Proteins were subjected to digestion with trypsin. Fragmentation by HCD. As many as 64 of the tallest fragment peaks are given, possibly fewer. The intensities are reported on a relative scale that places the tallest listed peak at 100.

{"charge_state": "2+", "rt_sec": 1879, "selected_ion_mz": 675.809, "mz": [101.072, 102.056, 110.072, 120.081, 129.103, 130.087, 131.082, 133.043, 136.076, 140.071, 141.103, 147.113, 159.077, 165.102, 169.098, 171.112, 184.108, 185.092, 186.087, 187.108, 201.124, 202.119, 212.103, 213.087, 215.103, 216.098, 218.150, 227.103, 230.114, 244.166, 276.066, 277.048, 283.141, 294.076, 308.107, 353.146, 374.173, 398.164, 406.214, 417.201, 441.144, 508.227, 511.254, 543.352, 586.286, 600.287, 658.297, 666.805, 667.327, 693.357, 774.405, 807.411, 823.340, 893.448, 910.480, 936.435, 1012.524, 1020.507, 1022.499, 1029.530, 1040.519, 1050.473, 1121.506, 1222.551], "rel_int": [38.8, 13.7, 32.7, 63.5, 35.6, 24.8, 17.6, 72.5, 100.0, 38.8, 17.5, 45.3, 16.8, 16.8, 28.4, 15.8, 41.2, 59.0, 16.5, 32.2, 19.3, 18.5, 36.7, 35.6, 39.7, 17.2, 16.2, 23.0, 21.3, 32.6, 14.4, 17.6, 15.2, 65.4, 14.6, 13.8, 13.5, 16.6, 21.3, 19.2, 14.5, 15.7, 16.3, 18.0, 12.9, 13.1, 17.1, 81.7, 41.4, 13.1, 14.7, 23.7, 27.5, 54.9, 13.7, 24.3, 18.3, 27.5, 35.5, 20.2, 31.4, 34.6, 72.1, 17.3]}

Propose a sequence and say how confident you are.
QTANLRPEFC[Carbamidomethyl]D
Confidence: 0.99

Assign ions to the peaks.
a1 at 101.07 | E immonium at 102.06 | F immonium at 120.08 | C(cam) immonium at 133.04 | a2 at 202.12 | b2-H2O at 212.10 | b2-NH3 at 213.09 | b2 at 230.11 | y2-H2O at 276.07 | b3-H2O at 283.14 | y2 at 294.08 | int PEF at 374.17 | b4-NH3 at 398.16 | y3 at 441.14 | b5-NH3 at 511.25 | b10-H2O++ at 600.29 | p-H2O++ at 666.81 | y6 at 823.34 | b8-NH3 at 893.45 | b8 at 910.48 | y7 at 936.44 | b9-NH3 at 1040.52 | y8 at 1050.47 | y9 at 1121.51 | y10 at 1222.55

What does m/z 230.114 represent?
Peak at m/z 230.114, assigned b2: the first 2 residues (QT), charge 1+.

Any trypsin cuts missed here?
No missed sites.

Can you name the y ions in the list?
y2, y3, y6, y7, y8, y9 and y10.